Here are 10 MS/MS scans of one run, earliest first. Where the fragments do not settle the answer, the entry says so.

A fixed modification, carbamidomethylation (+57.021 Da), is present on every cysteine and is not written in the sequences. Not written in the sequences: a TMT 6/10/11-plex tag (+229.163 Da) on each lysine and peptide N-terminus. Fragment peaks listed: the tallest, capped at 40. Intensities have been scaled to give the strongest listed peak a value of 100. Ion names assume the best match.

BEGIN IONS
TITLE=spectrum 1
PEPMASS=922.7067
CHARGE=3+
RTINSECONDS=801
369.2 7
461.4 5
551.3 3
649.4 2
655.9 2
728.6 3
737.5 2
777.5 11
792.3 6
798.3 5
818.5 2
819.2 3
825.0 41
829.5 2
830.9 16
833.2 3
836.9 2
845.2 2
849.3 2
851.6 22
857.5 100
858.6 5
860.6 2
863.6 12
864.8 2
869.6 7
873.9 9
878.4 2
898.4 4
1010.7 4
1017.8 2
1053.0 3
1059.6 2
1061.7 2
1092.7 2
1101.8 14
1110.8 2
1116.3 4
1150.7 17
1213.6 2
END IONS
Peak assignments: 369.2 [y3], 1213.6 [y9], 777.5 [b9++], 1059.6 [b13++], 1116.3 [b14++], 551.3 [y5-H3PO4], 833.2 [y7-H3PO4], 461.4 [b4-H3PO4++], 728.6 [b9-H3PO4++], 869.6 [b11-H3PO4++], 1010.7 [b13-H3PO4++], 1150.7 [b15-H3PO4++]
Top hit: HKQS[+79.9663]PGHQDS[+79.9663]DS[+79.9663]DLS[+79.9663]PPR (prob. 0.80); or another sequence or form (prob. 0.20)

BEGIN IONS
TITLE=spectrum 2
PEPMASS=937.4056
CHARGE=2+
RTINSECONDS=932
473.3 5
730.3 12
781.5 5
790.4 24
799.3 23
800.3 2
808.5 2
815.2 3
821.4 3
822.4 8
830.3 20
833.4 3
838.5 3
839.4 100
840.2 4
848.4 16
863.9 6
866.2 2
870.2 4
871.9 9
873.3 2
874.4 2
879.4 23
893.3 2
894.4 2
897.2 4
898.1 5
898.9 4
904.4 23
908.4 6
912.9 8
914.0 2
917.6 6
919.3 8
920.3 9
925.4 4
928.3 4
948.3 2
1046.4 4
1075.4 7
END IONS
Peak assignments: 473.3 [y2], 730.3 [y4], 833.4 [b4], 799.3 [y5-H3PO4], 815.2 [b4-H2O], 873.3 [b5-NH3], 1046.4 [b7-H3PO4], 879.4 [b6-H3PO4 or y5-H2O], 800.3 [y5-H3PO4 iso1]
Top hit: RS[+79.9663]LS[+79.9663]GSS[+79.9663]PCPK (prob. 0.35); or RSLS[+79.9663]GS[+79.9663]S[+79.9663]PCPK (prob. 0.15); or RS[+79.9663]LSGS[+79.9663]S[+79.9663]PCPK (prob. 0.15); or another sequence or form (prob. 0.35)
The site of the modification is ambiguous.

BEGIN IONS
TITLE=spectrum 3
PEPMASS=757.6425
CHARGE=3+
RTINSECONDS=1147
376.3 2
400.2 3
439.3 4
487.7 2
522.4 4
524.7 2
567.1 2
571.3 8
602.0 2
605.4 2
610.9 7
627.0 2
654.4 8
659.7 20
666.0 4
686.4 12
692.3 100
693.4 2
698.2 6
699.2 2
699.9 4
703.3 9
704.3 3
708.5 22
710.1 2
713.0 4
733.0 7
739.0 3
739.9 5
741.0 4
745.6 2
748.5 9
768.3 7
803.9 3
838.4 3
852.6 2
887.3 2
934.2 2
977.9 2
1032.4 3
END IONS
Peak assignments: 567.1 [y4], 439.3 [y7++], 571.3 [y9++], 703.3 [y11++], 522.4 [y9-H3PO4++], 654.4 [y11-H3PO4++], 768.3 [b6-H3PO4], 1032.4 [b8-H3PO4], 803.9 [b13-H3PO4++], 887.3 [b14-H3PO4++]
Top hit: STPLAS[+79.9663]PS[+79.9663]PS[+79.9663]PGRS[+79.9663]PQR (prob. 0.60); or ST[+79.9663]PLASPS[+79.9663]PS[+79.9663]PGRS[+79.9663]PQR (prob. 0.30); or S[+79.9663]TPLASPS[+79.9663]PS[+79.9663]PGRS[+79.9663]PQR (prob. 0.05)
The site of the modification is ambiguous.

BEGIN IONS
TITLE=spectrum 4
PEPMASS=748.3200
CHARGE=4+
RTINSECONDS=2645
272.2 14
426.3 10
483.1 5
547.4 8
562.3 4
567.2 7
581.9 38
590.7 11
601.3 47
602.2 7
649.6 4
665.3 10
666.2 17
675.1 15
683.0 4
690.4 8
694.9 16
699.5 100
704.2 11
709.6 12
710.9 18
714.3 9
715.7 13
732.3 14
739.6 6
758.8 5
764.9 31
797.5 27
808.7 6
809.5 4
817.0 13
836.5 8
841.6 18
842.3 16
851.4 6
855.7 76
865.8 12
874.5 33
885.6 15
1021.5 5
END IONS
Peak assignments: 272.2 [y2], 665.3 [y5], 675.1 [y10++], 865.8 [y13++], 797.5 [y18+++], 601.3 [b3], 714.3 [b4], 851.4 [b5], 426.3 [b5++], 483.1 [b6++], 547.4 [b7++], 885.6 [b12++], 567.2 [y5-H3PO4], 562.3 [y9-H3PO4++], 1021.5 [y16-H3PO4++], 764.9 [y18-H3PO4+++], 581.9 [b8-H3PO4++], 694.9 [b10-H3PO4++], 836.5 [b12-H3PO4++], 874.5 [b19-H3PO4+++], 590.7 [b12+++ or b13-H3PO4+++], 666.2 [b14+++ or y10-H2O++], 602.2 [b3 iso1]
Top hit: QQDLHLES[+79.9663]PQRQPEYS[+79.9663]PES[+79.9663]PR (prob. 0.95)
Mods: phosphorylation on S8, phosphorylation on S16 and phosphorylation on S19
Calculated monoisotopic mass: 2989.2613 Da
Matched intensity: 52%

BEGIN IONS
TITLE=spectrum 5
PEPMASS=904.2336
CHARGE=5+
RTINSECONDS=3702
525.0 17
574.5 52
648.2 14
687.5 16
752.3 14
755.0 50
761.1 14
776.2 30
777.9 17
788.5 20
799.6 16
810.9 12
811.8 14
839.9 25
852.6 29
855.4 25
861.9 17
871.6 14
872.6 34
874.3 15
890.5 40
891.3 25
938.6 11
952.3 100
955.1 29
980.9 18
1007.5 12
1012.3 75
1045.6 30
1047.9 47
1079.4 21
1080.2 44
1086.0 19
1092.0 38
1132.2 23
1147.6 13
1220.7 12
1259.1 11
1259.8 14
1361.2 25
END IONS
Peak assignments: 761.1 [y11++], 861.9 [y13++], 890.5 [y14++], 955.1 [y15++], 1012.3 [y16++], 1047.9 [y17++], 755.0 [y19+++], 872.6 [y22+++], 1092.0 [y28+++], 525.0 [b8++], 1147.6 [b9], 574.5 [b9++], 687.5 [b11++], 788.5 [b13++], 852.6 [b14++], 952.3 [b16++], 1259.1 [y22-H3PO4++], 1079.4 [b19-H3PO4++]
Top hit: VVAPVESHVPESN[+0.9840]QAQGES[+79.9663]PAANEGTTVQHPEAPQEEK (prob. 0.50); or VVAPVESHVPESNQAQGES[+79.9663]PAAN[+0.9840]EGTTVQHPEAPQEEK (prob. 0.20); or VVAPVESHVPESNQ[+0.9840]AQGES[+79.9663]PAANEGTTVQHPEAPQEEK (prob. 0.05); or another sequence or form (prob. 0.25)

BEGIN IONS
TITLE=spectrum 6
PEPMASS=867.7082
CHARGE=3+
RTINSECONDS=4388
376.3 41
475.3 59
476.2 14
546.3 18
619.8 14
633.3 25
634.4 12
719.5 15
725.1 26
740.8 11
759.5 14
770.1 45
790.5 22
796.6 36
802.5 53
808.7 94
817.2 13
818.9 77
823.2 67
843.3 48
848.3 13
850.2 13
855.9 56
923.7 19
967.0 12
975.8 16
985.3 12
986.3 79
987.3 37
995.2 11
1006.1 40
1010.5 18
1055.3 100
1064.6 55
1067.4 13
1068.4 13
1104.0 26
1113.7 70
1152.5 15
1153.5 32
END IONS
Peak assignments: 376.3 [y1], 475.3 [y2], 546.3 [y3], 633.3 [y4], 725.1 [y11++], 808.7 [y12++], 995.2 [y15++], 823.2 [b5], 986.3 [b6], 1153.5 [b7], 985.3 [b14++], 1113.7 [b17++], 759.5 [y12-H3PO4++], 740.8 [b10-H2O++], 975.8 [b14-H2O++], 1152.5 [b8-H3PO4 or y9-H3PO4], 476.2 [y2 iso1], 634.4 [y4 iso1], 987.3 [b6 iso1]
Top hit: ESS[+79.9663]PLYS[+79.9663]PTFSDS[+79.9663]TSAVK (prob. 0.20); or ESS[+79.9663]PLYS[+79.9663]PTFSDST[+79.9663]SAVK (prob. 0.10); or ESS[+79.9663]PLYS[+79.9663]PTFS[+79.9663]DSTSAVK (prob. 0.05); or ES[+79.9663]S[+79.9663]PLYSPTFSDS[+79.9663]TSAVK (prob. 0.05); or another sequence or form (prob. 0.60)
The site of the modification is ambiguous.

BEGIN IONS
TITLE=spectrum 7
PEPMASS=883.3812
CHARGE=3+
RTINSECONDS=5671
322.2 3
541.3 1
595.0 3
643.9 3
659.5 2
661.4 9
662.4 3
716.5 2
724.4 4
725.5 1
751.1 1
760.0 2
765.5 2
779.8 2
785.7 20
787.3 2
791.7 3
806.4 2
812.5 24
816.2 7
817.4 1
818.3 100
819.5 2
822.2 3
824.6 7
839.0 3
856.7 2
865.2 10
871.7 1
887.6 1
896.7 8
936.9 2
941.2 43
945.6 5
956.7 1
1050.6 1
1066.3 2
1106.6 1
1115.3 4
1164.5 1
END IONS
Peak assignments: 322.2 [y2], 661.4 [y5], 865.2 [y14++], 643.9 [b8++], 822.2 [b5-H3PO4], 595.0 [b8-H3PO4++], 716.5 [b10-H3PO4++], 945.6 [b14-H3PO4++], 1115.3 [b17-H3PO4++], 662.4 [y5 iso1]
Top hit: ELS[+79.9663]NS[+79.9663]PLRENSFGS[+79.9663]PLEFR (prob. 0.90); or ELS[+79.9663]NS[+79.9663]PLRENS[+79.9663]FGSPLEFR (prob. 0.05)
The site of the modification is ambiguous.
Mods: phosphorylation on S3, phosphorylation on S5 and phosphorylation on S14
Calculated monoisotopic mass: 2647.1325 Da
Matched intensity: 15%
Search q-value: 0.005

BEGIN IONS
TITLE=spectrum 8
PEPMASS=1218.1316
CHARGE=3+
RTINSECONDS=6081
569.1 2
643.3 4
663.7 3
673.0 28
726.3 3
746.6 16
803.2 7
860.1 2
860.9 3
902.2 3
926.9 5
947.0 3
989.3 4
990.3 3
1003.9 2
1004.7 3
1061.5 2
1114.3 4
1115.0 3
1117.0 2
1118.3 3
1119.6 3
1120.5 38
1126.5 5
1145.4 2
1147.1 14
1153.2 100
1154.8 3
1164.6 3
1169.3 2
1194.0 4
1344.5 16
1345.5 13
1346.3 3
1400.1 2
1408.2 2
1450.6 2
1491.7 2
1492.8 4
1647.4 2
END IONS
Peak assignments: 569.1 [y4], 902.2 [y7], 989.3 [y8], 1118.3 [y9], 1344.5 [y11], 673.0 [y11++], 1491.7 [y12], 746.6 [y12++], 1061.5 [y18++], 643.3 [b4], 726.3 [b5-H3PO4], 1345.5 [y11 iso1]
Top hit: GNIET[+79.9663]S[+79.9663]S[+79.9663]EDEDDTADLFPEESGFEHAWR (prob. 0.70); or another sequence or form (prob. 0.30)

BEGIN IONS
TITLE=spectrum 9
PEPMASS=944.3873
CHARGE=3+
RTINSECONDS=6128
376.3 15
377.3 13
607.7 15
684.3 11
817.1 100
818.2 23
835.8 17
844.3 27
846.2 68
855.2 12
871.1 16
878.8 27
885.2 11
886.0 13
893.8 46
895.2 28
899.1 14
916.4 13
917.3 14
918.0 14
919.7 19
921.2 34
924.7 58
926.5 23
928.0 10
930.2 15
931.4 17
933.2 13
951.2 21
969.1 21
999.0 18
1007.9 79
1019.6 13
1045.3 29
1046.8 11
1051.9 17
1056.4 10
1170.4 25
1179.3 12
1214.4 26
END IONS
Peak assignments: 817.1 [y8], 930.2 [y9], 1045.3 [y10], 855.2 [b5], 969.1 [b6], 1214.4 [b8], 844.3 [b13++], 893.8 [b14++], 1007.9 [b16++], 1056.4 [b17++], 1170.4 [b19++], 999.0 [b16-H2O++], 951.2 [b15++ or b6-H2O], 818.2 [y8 iso1]
Top hit: FSEMMNNMGGDEDVDLPEVDGADD (prob. 0.90)
Mods: only the fixed ones
Calculated monoisotopic mass: 2830.1458 Da
Matched intensity: 47%

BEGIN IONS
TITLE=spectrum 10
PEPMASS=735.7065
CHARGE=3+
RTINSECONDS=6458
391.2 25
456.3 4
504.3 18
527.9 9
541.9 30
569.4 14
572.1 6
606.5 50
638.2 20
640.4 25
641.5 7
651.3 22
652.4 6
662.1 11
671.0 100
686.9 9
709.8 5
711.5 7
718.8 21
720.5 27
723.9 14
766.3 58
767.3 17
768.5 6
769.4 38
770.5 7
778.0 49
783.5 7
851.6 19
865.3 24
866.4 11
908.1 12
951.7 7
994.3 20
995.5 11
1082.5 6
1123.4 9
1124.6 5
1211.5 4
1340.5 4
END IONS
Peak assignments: 391.2 [y3], 504.3 [y4], 651.3 [y5], 766.3 [y6], 865.3 [y7], 994.3 [y8], 1123.4 [y9], 718.8 [y12++], 783.5 [y13++], 456.3 [b2], 569.4 [b3], 640.4 [b4], 769.4 [b5], 1082.5 [b8], 541.9 [b8++], 1211.5 [b9], 606.5 [b9++], 1340.5 [b10], 671.0 [b10++], 720.5 [b11++], 778.0 [b12++], 851.6 [b13++], 908.1 [b14++], 951.7 [b15++], 709.8 [y12-H2O++], 662.1 [b10-H2O++], 711.5 [b11-H2O++], 641.5 [b4 iso1], 652.4 [y5 iso1], 767.3 [y6 iso1], 770.5 [b5 iso1], 995.5 [y8 iso1], 1124.6 [y9 iso1]
Top hit: LLLAEDS[-18.0106]EEEVDFLSER (prob. 0.45); or LLLAED[-18.0106]SEEEVDFLSER (prob. 0.35); or another sequence or form (prob. 0.20)
The site of the modification is ambiguous.

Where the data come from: Taxonomy: Homo sapiens. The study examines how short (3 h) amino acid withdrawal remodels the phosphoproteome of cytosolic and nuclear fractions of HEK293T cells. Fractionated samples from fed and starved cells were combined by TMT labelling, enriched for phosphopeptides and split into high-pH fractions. Conditions of this sample: strain: HEK293T; material: cells; extract: phosphopeptide enrichment (Fe-NTA); fraction: 3. Proteins were digested with trypsin. Data were collected with CID fragmentation on Orbitrap Fusion Lumos. Fragment tolerance: 0.5 m/z.